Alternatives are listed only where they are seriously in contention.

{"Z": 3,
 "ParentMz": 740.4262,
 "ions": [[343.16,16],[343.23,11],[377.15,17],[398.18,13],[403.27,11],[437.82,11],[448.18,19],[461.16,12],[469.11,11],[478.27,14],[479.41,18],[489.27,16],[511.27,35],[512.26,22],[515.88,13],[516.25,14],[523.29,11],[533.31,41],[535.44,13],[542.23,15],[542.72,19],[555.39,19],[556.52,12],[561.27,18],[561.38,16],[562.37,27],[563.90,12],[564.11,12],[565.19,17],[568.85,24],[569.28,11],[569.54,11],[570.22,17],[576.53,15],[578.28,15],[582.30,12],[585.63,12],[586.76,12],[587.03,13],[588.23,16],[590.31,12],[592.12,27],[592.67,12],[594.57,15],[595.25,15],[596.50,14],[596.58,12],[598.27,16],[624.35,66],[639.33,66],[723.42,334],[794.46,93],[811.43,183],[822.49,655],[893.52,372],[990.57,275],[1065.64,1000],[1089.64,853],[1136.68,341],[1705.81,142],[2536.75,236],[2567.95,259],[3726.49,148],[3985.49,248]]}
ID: VLAFNDLNPVAPYHILVVPK
ID confidence: 90%
Other candidates: none found
PTMs: none
Molecular formula: C107H167N25O26
Calculated mass: 2218.2514 Da
Intensity explained: 32%
Cleavages seen: 5 of 19
Protein's organism: Clostridioides difficile
Order not fixed by the main ion series: V1-V10, P12-Y13, H14-I15, L16-V17, V18-K20
Fragment annotation: 1065.64: y9 | 1136.68: y10 | 723.42: internal PYHILV | 624.35: internal PYHIL | 511.27: internal PYHI | 568.85: y10(2+) | 555.39: y5 | 448.18: internal AFND | 377.15: internal FND | 343.16: internal NDL | 398.18: internal PYH | 343.23: y3 | 403.27: y7(2+)

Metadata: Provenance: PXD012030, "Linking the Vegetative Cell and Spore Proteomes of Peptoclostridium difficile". The sample was obtained from Clostridioides difficile 630. The sample: strain: 630; method: 15N metabolic labelling; ZIC-HILIC fractionation; nanoLC FT-ICR MS/MS. Digested with trypsin.